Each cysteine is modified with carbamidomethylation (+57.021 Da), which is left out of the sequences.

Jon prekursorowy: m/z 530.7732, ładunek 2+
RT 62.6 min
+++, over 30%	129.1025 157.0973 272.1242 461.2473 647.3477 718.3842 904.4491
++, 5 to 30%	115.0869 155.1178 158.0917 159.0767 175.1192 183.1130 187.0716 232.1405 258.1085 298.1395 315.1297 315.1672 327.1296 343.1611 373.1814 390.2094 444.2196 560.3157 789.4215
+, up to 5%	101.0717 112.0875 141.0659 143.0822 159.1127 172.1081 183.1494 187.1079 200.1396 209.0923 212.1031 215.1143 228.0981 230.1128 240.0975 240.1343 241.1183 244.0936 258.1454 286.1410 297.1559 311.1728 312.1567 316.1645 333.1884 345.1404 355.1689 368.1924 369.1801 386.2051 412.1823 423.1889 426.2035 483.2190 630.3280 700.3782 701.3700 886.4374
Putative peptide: GVDAASVAGTGR (confident)
Share of listed intensity explained: 86% | Protein match: Dihydrolipoyllysine-residue succinyltransferase component of 2-oxoglutarate dehydrogenase complex (odhB, A0A0H3LYV3) | Location: 130-141 | Protein's organism: Bordetella bronchiseptica | Measured neutral mass: 1059.532 Da
Fragment matches: y1 = 175.1192, y2 = 232.1405, y3 = 333.1884, y4 = 390.2094, y5 = 461.2473, y6 = 560.3157, y7 = 647.3477, y8 = 718.3842, y9 = 789.4215, y10 = 904.4491, b2 = 157.0973, b3 = 272.1242, b4 = 343.1611, y1-NH3 = 158.0917, y2-NH3 = 215.1143, y3-NH3 = 316.1645, y4-NH3 = 373.1814, y5-NH3 = 444.2196, y8-H2O = 700.3782, y9-H2O 2+ = 386.2051, b6-H2O = 483.2190, a2 = 129.1025, a4 = 315.1672, internal AA-CO = 115.0869, internal AS-H2O = 141.0659, internal AA = 143.0822, internal AS = 159.0767, internal SV-CO = 159.1127, internal DA = 187.0716, internal SV = 187.1079, internal AAS-H2O = 212.1031, internal AAS = 230.1128, internal ASV-H2O = 240.1343, internal DAA = 258.1085, internal ASV = 258.1454, internal VDA = 286.1410, internal DAAS = 345.1404, immonium R-NH3 = 112.0875

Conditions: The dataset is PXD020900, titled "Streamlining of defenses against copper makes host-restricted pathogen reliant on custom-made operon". Organism(s): Bordetella bronchiseptica. Sample conditions: material: cells; medium: Stainer-Scholte medium. Proteins were cut into peptides with trypsin. These spectra were measured on Q Exactive.